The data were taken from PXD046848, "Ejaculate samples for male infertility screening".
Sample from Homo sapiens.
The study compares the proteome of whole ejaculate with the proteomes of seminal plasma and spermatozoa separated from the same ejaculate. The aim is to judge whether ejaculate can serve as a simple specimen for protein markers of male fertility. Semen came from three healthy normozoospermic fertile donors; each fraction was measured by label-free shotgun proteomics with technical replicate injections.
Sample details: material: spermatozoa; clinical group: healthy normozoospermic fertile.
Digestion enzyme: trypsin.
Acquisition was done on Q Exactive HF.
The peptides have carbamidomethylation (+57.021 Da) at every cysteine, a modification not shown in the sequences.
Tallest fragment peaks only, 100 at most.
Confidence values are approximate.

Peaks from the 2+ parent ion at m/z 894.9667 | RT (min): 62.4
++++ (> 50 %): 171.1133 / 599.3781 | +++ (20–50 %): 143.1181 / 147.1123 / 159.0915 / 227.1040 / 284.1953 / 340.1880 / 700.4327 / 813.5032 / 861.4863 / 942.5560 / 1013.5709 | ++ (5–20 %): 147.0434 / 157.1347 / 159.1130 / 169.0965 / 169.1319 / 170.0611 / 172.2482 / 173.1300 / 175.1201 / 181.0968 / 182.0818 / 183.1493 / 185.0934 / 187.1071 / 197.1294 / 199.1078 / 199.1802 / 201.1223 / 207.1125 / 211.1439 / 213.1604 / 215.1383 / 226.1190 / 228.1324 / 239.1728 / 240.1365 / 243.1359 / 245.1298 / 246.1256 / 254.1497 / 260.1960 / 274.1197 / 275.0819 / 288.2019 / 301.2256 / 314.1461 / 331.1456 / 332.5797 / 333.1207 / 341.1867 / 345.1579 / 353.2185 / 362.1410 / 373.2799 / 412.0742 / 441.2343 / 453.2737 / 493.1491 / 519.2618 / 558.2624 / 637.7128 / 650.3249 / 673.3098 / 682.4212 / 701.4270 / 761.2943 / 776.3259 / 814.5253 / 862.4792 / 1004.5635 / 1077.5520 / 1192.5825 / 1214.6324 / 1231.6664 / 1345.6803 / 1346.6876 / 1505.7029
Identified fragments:
- y1, 147.11
- y2, 260.20
- y3, 373.28
- y5, 599.38
- y6, 700.43
- y7, 813.50
- y8, 942.56
- y9, 1013.57
- y10, 1231.67
- y11, 1345.68
- y12, 1505.70
- b2, 171.11
- b3, 284.20
- b5, 558.26
- b6, 776.33
- y6-H2O, 682.42
- y10-NH3, 1214.63
- a2, 143.12
- internal-TP-H2O, 181.10
- internal-LT-H2O, 197.13
- internal-TP, 199.11
- internal-LT, 215.14
- internal-PE, 227.10
- internal-LC-CO, 246.13
- internal-LC, 274.12
- internal-CN, 275.08
- internal-NW[Dioxidation], 333.12
- internal-PEL, 340.19
- internal-ALC, 345.16
- internal-ELTP, 441.23
- internal-CNW[Dioxidation], 493.15
- W immonium, 159.09
- y11 iso1, 1346.69
Possible peptides:
#1 VALCNW[Dioxidation]AELTPELLK, 90%
PTMs: dioxidation on W6 | Elemental formula: C80H129N19O25S | Precursor mass error: +3.4 ppm | Explained intensity: 61% | Protein: Ropporin-1B (ROPN1B, Q9BZX4) | Protein positions: 59-73 | Residues whose order the peaks leave open: V1-A2, P11-E12